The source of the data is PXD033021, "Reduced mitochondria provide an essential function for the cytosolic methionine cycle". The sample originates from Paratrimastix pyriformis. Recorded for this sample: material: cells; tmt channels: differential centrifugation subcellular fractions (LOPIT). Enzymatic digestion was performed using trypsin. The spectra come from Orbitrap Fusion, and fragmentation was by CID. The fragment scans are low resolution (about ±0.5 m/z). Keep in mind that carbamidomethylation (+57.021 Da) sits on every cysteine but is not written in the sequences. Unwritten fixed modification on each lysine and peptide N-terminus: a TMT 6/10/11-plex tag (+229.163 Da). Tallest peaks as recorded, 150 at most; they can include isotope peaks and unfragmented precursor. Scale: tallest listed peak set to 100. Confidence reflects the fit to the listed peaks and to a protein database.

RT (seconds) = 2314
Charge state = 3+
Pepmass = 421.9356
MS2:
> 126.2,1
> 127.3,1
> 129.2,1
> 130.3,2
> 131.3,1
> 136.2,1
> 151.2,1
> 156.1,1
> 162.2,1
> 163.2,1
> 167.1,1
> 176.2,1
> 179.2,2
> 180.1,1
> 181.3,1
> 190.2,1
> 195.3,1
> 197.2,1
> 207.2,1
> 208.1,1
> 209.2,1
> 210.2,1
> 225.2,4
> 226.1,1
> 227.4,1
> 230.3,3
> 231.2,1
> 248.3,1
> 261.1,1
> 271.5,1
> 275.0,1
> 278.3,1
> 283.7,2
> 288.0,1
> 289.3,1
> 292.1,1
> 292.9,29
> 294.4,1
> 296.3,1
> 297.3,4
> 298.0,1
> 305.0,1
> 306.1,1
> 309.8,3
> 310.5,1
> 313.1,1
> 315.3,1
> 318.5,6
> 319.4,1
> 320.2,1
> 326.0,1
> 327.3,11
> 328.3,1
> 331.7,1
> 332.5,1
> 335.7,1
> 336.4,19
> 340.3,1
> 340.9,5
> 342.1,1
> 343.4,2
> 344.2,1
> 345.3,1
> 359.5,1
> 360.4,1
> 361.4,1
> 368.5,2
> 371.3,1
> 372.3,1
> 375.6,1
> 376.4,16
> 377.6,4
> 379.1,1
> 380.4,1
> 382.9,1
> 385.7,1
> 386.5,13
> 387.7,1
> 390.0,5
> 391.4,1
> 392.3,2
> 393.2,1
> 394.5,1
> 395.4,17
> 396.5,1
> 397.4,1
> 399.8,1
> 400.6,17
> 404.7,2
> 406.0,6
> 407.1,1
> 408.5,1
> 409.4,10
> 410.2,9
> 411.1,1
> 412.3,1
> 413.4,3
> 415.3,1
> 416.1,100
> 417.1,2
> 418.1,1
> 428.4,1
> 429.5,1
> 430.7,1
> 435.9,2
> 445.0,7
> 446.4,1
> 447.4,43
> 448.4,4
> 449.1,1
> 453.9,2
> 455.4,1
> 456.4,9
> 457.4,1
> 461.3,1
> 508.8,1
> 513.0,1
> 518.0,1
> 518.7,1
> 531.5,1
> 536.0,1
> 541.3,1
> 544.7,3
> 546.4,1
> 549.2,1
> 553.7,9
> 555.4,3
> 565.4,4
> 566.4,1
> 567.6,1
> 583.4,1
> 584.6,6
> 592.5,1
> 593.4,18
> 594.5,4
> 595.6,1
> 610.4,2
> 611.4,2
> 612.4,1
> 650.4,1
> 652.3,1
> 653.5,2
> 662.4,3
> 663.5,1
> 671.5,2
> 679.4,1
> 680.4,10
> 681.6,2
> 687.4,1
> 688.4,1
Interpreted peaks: y3++ at 292.9 | y4-H2O++ at 327.3 | y4++ at 336.4 | b4++ at 340.9 | b1 at 343.4 | y1 at 376.4 | y1 iso1 at 377.6 | b5-H2O++ at 400.6 | b5++ at 409.4 | parent-H2O+++ at 416.1 | b6++ at 445.0 | y2 at 447.4 | y2 iso1 at 448.4 | b2 at 456.4 | b2 iso1 at 457.4 | a3 at 565.4 | y3 at 584.6 | b3 at 593.4 | b3 iso1 at 594.5 | y4 at 671.5 | b4 at 680.4 | b4 iso1 at 681.6
Top candidate: LLHSHAK
Confidence: secure
Runners-up: none
Chemical formula: C52[13C]8H100N14[15N]2O13 | Share of listed intensity explained: 65% | Backbone bonds with an ion: 6 of 6 | Protein match: Stromal cell-derived factor 2 (PAPYR_3825, A0ABQ8UPZ2) | Residues: 181-187 | Observed mass: 1262.785 Da